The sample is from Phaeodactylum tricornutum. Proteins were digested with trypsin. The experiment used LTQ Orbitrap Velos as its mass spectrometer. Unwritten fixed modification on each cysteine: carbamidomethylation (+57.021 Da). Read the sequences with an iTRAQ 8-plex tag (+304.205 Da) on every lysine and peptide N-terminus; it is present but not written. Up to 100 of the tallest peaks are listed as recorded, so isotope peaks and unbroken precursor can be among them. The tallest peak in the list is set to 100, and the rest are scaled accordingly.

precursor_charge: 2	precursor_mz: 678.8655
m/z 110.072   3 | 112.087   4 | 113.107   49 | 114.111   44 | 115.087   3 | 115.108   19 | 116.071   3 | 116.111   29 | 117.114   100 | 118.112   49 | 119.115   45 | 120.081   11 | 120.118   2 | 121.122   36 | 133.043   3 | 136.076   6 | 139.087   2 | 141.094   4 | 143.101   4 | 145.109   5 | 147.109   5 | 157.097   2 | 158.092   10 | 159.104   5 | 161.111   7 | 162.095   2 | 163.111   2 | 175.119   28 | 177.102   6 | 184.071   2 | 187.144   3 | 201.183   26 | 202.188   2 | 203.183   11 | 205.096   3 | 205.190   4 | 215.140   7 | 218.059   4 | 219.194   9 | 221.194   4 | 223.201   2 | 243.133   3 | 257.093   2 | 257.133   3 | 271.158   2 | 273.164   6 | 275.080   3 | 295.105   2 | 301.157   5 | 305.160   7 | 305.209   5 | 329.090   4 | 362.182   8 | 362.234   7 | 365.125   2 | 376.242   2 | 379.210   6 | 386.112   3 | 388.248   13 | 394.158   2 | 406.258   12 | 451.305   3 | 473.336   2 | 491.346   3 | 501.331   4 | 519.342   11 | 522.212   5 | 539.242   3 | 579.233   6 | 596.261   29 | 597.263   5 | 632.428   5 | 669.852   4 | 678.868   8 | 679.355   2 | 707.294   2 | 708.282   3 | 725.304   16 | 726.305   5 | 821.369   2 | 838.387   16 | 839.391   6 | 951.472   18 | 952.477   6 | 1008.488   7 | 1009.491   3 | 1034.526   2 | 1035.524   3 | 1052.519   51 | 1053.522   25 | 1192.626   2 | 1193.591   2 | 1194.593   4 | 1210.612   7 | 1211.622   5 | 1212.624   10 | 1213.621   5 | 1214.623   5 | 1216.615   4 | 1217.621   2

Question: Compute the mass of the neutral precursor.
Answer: (m/z − 1.00728) × 2 = 1355.716 Da.

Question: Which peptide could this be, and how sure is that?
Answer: TLIEGCGFR (0.99)

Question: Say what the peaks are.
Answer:
175.119 → y1
379.210 → y3
539.242 → y4
596.261 → y5
725.304 → y6
838.387 → y7
951.472 → y8
406.258 → b1
519.342 → b2
632.428 → b3
158.092 → y1-NH3
305.160 → y2-NH3
362.182 → y3-NH3
522.212 → y4-NH3
579.233 → y5-NH3
707.294 → y6-H2O
708.282 → y6-NH3
821.369 → y7-NH3
501.331 → b2-H2O
491.346 → a2
678.868 → parent(2+)
275.080 → int(GCG)
365.125 → int(CGF)
112.087 → imm. R-NH3
133.043 → imm. C(cam)
113.107 → reporter ion
114.111 → reporter ion
115.108 → reporter ion
116.111 → reporter ion
117.114 → reporter ion
118.112 → reporter ion
119.115 → reporter ion
120.118 → reporter ion
121.122 → reporter ion
597.263 → y5+i
726.305 → y6+i
839.391 → y7+i
952.477 → y8+i

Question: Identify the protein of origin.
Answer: Succinate--CoA ligase [ADP-forming] subunit beta, mitochondrial (PHATRDRAFT_26921, B7FXA2), residues 397 to 405.

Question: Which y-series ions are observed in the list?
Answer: y1, y3, y4, y5, y6, y7 and y8.